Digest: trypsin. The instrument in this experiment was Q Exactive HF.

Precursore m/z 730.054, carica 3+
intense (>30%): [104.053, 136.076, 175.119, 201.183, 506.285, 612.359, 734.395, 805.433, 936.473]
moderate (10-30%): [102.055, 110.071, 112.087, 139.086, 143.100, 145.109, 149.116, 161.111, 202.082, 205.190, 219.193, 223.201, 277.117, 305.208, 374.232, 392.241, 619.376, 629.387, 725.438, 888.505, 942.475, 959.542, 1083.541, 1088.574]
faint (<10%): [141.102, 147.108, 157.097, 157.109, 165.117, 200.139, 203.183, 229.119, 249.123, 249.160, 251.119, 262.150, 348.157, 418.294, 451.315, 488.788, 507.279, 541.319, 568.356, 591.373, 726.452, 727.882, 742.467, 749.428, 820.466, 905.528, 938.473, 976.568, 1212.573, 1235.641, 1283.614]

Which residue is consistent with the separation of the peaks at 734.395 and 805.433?
gap=71.038; residue=alanine (A); residue mass=71.037

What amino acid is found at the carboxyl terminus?
Arginine, i.e. R.

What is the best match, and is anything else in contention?
[+304.2054]-SNIDAMFEAYIANLRR
Confidence: 99%

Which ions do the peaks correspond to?
immonium E at 102.055; immonium M at 104.053; immonium R-NH3 at 112.087; immonium Y at 136.076; y1-H2O at 157.109; y1 at 175.119; int. ID at 229.119; int. FE-CO at 249.123; int. FE at 277.117; int. FEA at 348.157; b1 at 392.241; y8 2+ at 488.788; b2 at 506.285; y4-NH3 at 541.319; a3 at 591.373; y5-NH3 at 612.359; b3 at 619.376; y5 at 629.387; y6-NH3 at 725.438; y12 2+ at 727.882; b4 at 734.395; y6 at 742.467; b5 at 805.433; y7-NH3 at 888.505; y7 at 905.528; b6 at 936.473; y8-NH3 at 959.542; y8 at 976.568; b7 at 1083.541; y9-NH3 at 1088.574; b8 at 1212.573; y10-NH3 at 1235.641; b9 at 1283.614

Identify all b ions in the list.
b1, b2, b3, b4, b5, b6, b7, b8 and b9.